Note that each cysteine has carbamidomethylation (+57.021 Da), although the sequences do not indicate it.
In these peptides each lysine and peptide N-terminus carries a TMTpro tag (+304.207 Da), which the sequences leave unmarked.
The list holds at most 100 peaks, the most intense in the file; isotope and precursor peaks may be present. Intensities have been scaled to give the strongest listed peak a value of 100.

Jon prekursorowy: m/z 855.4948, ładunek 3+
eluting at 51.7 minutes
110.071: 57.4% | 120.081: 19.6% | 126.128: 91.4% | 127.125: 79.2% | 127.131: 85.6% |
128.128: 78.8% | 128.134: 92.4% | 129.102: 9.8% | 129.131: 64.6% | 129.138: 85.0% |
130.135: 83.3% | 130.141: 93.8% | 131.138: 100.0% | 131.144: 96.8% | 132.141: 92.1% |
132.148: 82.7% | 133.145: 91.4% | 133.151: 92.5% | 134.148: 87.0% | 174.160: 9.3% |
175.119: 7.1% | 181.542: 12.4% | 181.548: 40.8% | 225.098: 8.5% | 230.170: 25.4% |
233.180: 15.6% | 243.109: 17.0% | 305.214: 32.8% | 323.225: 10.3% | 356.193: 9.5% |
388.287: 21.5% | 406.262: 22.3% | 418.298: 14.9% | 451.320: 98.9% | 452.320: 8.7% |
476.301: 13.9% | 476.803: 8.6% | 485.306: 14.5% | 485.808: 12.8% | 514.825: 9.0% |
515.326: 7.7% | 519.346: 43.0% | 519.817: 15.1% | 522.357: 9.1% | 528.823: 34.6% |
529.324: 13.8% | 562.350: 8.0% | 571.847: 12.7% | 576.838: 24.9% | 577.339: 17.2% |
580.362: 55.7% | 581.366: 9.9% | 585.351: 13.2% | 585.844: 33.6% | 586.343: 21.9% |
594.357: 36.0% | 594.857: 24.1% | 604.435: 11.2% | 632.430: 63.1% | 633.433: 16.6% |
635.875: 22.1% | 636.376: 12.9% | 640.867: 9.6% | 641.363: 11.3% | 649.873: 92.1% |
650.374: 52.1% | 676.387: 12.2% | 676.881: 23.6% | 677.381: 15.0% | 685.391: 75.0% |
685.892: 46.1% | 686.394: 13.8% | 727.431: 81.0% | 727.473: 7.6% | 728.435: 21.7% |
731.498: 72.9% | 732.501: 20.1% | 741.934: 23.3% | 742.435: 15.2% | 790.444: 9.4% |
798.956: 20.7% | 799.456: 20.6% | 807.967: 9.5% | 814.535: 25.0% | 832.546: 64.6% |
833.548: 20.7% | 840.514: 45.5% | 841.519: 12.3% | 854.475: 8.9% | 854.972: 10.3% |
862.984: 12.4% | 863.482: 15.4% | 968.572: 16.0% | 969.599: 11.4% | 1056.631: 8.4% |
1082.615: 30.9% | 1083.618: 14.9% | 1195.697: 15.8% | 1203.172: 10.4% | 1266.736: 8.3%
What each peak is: [(110.071, "imm. H"), (120.081, "imm. F"), (126.128, "tag reporter"), (127.125, "tag reporter"), (127.131, "tag reporter"), (128.128, "tag reporter"), (128.134, "tag reporter"), (129.131, "tag reporter"), (129.138, "tag reporter"), (130.135, "tag reporter"), (130.141, "tag reporter"), (131.138, "tag reporter"), (131.144, "tag reporter"), (132.141, "tag reporter"), (132.148, "tag reporter"), (133.145, "tag reporter"), (133.151, "tag reporter"), (134.148, "tag reporter"), (225.098, "int(HS)"), (243.109, "int(NQ)"), (305.214, "whole tag"), (356.193, "int(LNQ)"), (406.262, "b1"), (451.320, "y1"), (452.320, "y1 isotope"), (476.301, "b6-H2O 2+"), (476.803, "b6-H2O 2+ isotope"), (485.306, "b6 2+"), (485.808, "b6 2+ isotope"), (519.346, "b2"), (519.817, "b7-H2O 2+"), (528.823, "b7 2+"), (529.324, "b7 2+ isotope"), (562.350, "y2-H2O"), (576.838, "b8-H2O 2+"), (577.339, "b8-H2O 2+ isotope"), (580.362, "y2"), (581.366, "y2 isotope"), (585.844, "b8 2+"), (586.343, "b8 2+ isotope"), (604.435, "a3"), (632.430, "b3"), (633.433, "b3 isotope"), (640.867, "b9-H2O 2+"), (641.363, "b9-NH3 2+"), (649.873, "b9 2+"), (650.374, "b9 2+ isotope"), (676.387, "b10-H2O 2+"), (676.881, "b10-NH3 2+"), (677.381, "b10-NH3 2+ isotope"), (685.391, "b10 2+"), (685.892, "b10 2+ isotope"), (686.394, "b10 2+ 2nd isotope"), (727.431, "y3"), (728.435, "y3 isotope"), (731.498, "b4"), (732.501, "b4 isotope"), (741.934, "b11 2+"), (742.435, "b11 2+ isotope"), (790.444, "b12-NH3 2+"), (798.956, "b12 2+"), (799.456, "b12 2+ isotope"), (814.535, "b5-H2O"), (832.546, "b5"), (833.548, "b5 isotope"), (840.514, "y4"), (841.519, "y4 isotope"), (862.984, "b13 2+"), (863.482, "b13 2+ isotope"), (968.572, "y5"), (969.599, "b6"), (1056.631, "b7"), (1082.615, "y6"), (1083.618, "y6 isotope"), (1195.697, "y7"), (1266.736, "y8")]
Candidates: {"TLIVTHSNQALNQLFEK": "firm"}
Formula: C103[13C]14H192N26[15N]4O33
Monoisotopic mass: 2563.4619 Da
Intensity explained: 89%
Cleavages seen: 16 of 16
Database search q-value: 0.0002
Protein match: RNA helicase aquarius (Aqr, Q8CFQ3)
Position in protein: 849-865
Measured neutral mass: 2563.463 Da

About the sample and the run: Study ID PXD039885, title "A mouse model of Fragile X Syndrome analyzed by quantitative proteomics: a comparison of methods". This one is from Mus musculus. The study compares seven quantitative proteomics strategies (label-free DDA, BoxCar, DIA, and several TMTpro methods including MS2, SPS-MS3, real-time search and complementary ion quantification) on cerebellum from wild type and Fmr1 knockout mice, a model of Fragile X Syndrome. Four biological replicates per genotype, each pooled from three mice, were prepared. In TMT runs all samples of both genotypes are multiplexed in one run. Proteins were subjected to digestion with trypsin. Peptides were fragmented with HCD and the spectra were recorded on Orbitrap Eclipse.